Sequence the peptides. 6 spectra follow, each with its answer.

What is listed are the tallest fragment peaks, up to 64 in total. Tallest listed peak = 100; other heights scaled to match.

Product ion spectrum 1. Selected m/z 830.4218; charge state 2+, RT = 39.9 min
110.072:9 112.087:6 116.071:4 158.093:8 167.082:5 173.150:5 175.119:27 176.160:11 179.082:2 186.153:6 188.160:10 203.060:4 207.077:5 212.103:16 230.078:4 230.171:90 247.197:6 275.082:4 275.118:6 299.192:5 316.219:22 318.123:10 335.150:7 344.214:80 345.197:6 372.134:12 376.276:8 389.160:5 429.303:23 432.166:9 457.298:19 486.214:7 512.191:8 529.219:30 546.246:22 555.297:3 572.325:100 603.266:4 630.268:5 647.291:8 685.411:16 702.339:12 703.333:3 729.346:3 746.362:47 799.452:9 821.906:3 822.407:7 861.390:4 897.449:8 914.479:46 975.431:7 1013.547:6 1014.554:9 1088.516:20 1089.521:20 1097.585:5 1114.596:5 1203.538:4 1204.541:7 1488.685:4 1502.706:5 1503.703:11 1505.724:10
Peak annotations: y1+ (175.119), y2+ (335.150), y4+ (546.246), y5+ (647.291), y6+ (746.362), y7+ (861.390), y8+ (975.431), y9+ (1088.516), y10+ (1203.538), b1+ (344.214), b2+ (457.298), b3+ (572.325), b4+ (685.411), b5+ (799.452), b6+ (914.479), b7+ (1013.547), b8+ (1114.596), y1-NH3+ (158.093), y2-NH3+ (318.123), y3-NH3+ (432.166), y4-NH3+ (529.219), y5-NH3+ (630.268), b3-NH3+ (555.297), b6-NH3+ (897.449), a1+ (316.219), a2+ (429.303), precursor-NH3++ (821.906), internal PN (212.103), internal ND (230.078), internal NC(cam) (275.082), internal PNC(cam) (372.134), immonium R-NH3 (112.087), cleaved tag (230.171), y9+ isotope (1089.521)
Plausible peptides:
1) (tmt)-NIDINDVTPNC(cam)R 99%
Calculated mass: 1658.8249 Da
Bonds covered: 10 of 11

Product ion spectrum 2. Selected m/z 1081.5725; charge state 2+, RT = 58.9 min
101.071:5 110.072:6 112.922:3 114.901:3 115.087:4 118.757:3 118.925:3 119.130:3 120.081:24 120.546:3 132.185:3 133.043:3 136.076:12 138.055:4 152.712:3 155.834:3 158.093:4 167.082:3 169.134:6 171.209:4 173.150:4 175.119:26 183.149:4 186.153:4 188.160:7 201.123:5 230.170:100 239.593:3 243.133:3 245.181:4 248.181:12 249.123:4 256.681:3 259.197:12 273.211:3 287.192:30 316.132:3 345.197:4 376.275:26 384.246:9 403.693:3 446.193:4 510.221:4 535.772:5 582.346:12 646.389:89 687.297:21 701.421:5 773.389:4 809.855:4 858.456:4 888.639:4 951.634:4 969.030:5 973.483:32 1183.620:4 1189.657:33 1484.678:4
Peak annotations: y1+ (175.119), y6+ (646.389), y11+ (1189.657), b1+ (287.192), b2+ (384.246), b4+ (582.346), b6+ (858.456), b7+ (973.483), b9+ (1183.620), y1-NH3+ (158.093), a1+ (259.197), internal LS (201.123), internal TF (249.123), internal PPTFED (687.297), immonium F (120.081), cleaved tag (230.170)
Plausible peptides:
1) (tmt)-GPPTFEDPLAFDGLSLTR 90%
Calculated mass: 2161.1258 Da
Bonds covered: 8 of 17

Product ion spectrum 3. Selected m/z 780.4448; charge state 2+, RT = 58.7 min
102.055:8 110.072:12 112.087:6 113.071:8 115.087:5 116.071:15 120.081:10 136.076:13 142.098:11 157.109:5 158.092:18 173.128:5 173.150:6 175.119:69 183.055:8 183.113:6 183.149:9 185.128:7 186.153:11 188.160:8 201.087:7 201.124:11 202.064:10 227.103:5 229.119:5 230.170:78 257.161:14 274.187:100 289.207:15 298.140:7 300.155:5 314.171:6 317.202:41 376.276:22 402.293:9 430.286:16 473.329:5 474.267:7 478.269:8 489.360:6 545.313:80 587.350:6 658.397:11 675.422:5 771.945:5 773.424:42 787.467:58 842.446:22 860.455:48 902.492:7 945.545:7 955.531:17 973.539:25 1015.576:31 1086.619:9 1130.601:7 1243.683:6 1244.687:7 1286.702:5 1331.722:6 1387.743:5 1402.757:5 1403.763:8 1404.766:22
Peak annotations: y1+ (175.119), y2+ (274.187), y4+ (474.267), y5+ (587.350), y7+ (787.467), y8+ (902.492), y9+ (1015.576), y10+ (1130.601), y11+ (1243.683), b1+ (317.202), b2+ (430.286), b3+ (545.313), b4+ (658.397), b5+ (773.424), b6+ (860.455), b7+ (973.539), b8+ (1086.619), b10+ (1286.702), y1-H2O+ (157.109), y1-NH3+ (158.092), y2-NH3+ (257.161), b6-H2O+ (842.446), b7-H2O+ (955.531), a1+ (289.207), a2+ (402.293), a7+ (945.545), internal SI-CO (173.128), internal SI-H2O (183.113), internal IA (185.128), internal AE (201.087), internal SI (201.124), internal LD (229.119), internal AEV (300.155), internal IAE (314.171), immonium E (102.055), immonium R-NH3 (112.087), cleaved tag (230.170), y11+ isotope (1244.687)
Plausible peptides:
1) (tmt)-SLDLDSIIAEVR 99%
Calculated mass: 1558.8769 Da
Bonds covered: 10 of 11

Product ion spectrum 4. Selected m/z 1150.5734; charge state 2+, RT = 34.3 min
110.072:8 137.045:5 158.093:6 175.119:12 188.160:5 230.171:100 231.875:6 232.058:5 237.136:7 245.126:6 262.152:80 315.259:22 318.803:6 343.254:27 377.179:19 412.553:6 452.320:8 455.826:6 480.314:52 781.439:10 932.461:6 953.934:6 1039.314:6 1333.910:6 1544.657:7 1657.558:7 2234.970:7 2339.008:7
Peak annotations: y1+ (175.119), y2+ (262.152), y3+ (377.179), b1+ (343.254), b2+ (480.314), b5+ (781.439), y1-NH3+ (158.093), y2-NH3+ (245.126), a1+ (315.259), a2+ (452.320), internal HV (237.136), immonium H (110.072), cleaved tag (230.171)
Plausible peptides:
1) (tmt)-IHVSDQELQSANASVDDSR 90%
Calculated mass: 2299.1243 Da
Bonds covered: 6 of 18

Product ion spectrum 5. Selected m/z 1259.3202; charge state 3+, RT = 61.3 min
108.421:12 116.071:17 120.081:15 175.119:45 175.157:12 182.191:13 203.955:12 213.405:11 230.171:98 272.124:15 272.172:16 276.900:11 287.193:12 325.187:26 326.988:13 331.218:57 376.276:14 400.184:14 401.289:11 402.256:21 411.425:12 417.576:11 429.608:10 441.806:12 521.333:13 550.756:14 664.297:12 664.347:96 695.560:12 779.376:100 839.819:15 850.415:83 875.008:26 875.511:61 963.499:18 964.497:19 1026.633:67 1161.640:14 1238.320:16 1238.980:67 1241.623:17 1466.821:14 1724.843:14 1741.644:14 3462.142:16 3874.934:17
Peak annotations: y1+ (175.119), y3+ (401.289), b1+ (331.218), b2+ (402.256), b4+ (664.347), b5+ (779.376), b6+ (850.415), b7+ (963.499), y9-CH4SO+ (1026.633), a3+ (521.333), immonium F (120.081), cleaved tag (230.171), b7+ isotope (964.497)
Plausible peptides:
1) (tmt)-TAFDDAIAELDTLNEDSYK(tmt)DSTLIM(ox)QLLR 90%
Calculated mass: 3774.9279 Da
Bonds covered: 8 of 28

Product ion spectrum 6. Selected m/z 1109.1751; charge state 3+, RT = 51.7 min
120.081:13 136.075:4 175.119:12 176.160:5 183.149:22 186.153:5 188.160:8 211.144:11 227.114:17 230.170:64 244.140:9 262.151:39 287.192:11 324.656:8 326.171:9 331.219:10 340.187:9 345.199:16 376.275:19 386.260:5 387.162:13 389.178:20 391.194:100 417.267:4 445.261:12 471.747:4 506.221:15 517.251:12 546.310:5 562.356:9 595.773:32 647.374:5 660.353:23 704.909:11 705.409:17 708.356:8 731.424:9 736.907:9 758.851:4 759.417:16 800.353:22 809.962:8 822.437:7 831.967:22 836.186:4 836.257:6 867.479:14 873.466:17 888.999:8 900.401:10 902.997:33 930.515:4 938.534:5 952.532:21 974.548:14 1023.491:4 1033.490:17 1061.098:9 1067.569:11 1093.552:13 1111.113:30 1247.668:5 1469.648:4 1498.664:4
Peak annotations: y3+ (391.194), y4+ (506.221), y6++ (389.178), y10++ (595.773), b1+ (331.219), b2+ (445.261), b3+ (546.310), b4+ (660.353), b5+ (759.417), b6+ (873.466), b7+ (1033.490), y13-NH3+ (1498.664), a2+ (417.267), a5+ (731.424), internal PLD (326.171), internal PIE (340.187), internal DRD (387.162), immonium F (120.081), cleaved tag (230.170)
Plausible peptides:
1) (tmt)-TNTNVNC(cam)PIEC(cam)FMPLDVQADRDDSRE 90%
Calculated mass: 3324.5012 Da
Bonds covered: 11 of 25

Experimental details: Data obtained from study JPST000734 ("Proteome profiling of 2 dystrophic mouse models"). Sample from Mus musculus. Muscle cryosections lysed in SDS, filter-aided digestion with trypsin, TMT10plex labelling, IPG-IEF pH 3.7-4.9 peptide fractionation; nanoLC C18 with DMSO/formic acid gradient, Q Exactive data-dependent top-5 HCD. Proteolytic enzyme: trypsin. The instrument was Q Exactive, and the fragmentation method was HCD.